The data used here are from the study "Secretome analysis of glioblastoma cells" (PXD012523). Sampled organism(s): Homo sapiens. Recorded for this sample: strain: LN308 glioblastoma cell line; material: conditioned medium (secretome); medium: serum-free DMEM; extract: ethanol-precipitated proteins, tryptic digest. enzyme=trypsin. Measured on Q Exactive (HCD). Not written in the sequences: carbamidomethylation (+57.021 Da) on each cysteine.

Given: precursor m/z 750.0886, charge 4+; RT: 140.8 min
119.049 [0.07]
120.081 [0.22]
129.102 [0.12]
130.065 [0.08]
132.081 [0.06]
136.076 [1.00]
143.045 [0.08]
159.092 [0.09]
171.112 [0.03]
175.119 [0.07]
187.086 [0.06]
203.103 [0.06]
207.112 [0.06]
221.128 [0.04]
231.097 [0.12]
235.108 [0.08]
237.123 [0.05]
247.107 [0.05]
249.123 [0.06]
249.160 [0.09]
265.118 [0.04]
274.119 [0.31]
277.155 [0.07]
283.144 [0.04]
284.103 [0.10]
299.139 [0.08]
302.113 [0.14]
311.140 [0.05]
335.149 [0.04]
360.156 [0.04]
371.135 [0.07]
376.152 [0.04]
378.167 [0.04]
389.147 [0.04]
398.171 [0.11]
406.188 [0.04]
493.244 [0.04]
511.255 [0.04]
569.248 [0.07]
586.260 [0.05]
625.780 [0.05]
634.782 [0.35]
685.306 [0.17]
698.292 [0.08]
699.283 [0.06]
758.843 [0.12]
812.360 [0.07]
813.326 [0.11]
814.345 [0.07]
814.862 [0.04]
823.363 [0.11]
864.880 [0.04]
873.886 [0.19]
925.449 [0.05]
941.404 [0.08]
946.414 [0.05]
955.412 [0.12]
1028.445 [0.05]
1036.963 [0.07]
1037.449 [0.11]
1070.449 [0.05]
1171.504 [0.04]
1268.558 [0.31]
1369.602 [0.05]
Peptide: DWSFYLLYYTEFTPTEKDEYACR (99%)
Formula: C140H189N29O43S
Precursor error: +1.3 ppm
Intensity explained: 88%
Bond coverage: 20 of 22
Observed mass: 2996.325 Da
Ions assigned:
imm Y: 136.076
y10^2: 634.782
y10: 1268.558
a2: 274.119
imm F: 120.081
y14^2: 873.886
y11^2: 685.306
b2: 302.113
y12^2: 758.843
y15^2: 955.412
TE internal: 231.097
SFY internal: 398.171
y13^2: 823.363
y6: 813.326
b2-18: 284.103
imm W: 159.092
YL-28 internal: 249.160
y5: 698.292
y7: 941.404
SF internal: 235.108
y4: 569.248
b3-18: 371.135
YL internal: 277.155
b6: 812.360
y13-18^2: 814.345
y1: 175.119
y16^2: 1036.963
b5: 699.283
FT internal: 249.123
SF-28 internal: 207.112
TE-28 internal: 203.103
b7: 925.449
y15-18^2: 946.414
YT-28 internal: 237.123
FY internal: 311.140
y8: 1070.449
YT-18 internal: 247.107
y11: 1369.602
y10-18^2: 625.780
y16-17^2: 1028.445
y9^2: 586.260
FT-28 internal: 221.128
SFYL internal: 511.255
y14-18^2: 864.880
TEF internal: 378.167
FY-28 internal: 283.144
y3: 406.188
TEF-18 internal: 360.156
b3: 389.147
y13-17^2: 814.862
YT internal: 265.118
y9: 1171.504
y2: 335.149